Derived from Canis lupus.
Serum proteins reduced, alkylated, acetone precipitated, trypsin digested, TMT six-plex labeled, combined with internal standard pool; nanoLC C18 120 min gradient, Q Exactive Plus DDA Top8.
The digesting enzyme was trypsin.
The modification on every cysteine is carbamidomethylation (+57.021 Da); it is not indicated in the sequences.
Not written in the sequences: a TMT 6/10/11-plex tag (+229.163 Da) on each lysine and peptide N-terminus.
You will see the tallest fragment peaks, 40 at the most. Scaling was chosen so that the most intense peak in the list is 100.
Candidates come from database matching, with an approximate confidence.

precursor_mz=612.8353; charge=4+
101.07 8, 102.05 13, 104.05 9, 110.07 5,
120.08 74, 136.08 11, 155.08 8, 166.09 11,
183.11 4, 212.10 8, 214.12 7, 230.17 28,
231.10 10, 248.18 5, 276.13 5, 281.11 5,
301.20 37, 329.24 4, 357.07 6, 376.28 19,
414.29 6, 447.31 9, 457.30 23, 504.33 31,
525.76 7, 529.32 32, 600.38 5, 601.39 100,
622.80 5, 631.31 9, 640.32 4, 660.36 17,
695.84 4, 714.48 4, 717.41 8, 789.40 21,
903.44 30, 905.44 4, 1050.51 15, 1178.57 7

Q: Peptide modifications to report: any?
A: No, there is none to report.

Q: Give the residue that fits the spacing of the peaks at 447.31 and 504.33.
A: Difference 57.02, in line with glycine (G) (residue mass 57.02).

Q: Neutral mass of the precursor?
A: Applying (m/z − 1.00728) × 4 yields 2447.312 Da.

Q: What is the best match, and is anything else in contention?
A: {"ALDMENFQTEVNILPGAK": "high, 99%"}

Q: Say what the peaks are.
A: imm(Q) at 101.07, imm(E) at 102.05, imm(M) at 104.05, imm(F) at 120.08, int PG at 155.08, int VN at 214.12, intact tag at 230.17, int TE at 231.10, int FQ at 276.13, y4^2 at 301.20, y1 at 376.28, b2 at 414.29, y2 at 447.31, y3 at 504.33, b3 at 529.32, y4 at 601.39, b4 at 660.36, y5 at 714.48, b5 at 789.40, b6 at 903.44, b7 at 1050.51, b8 at 1178.57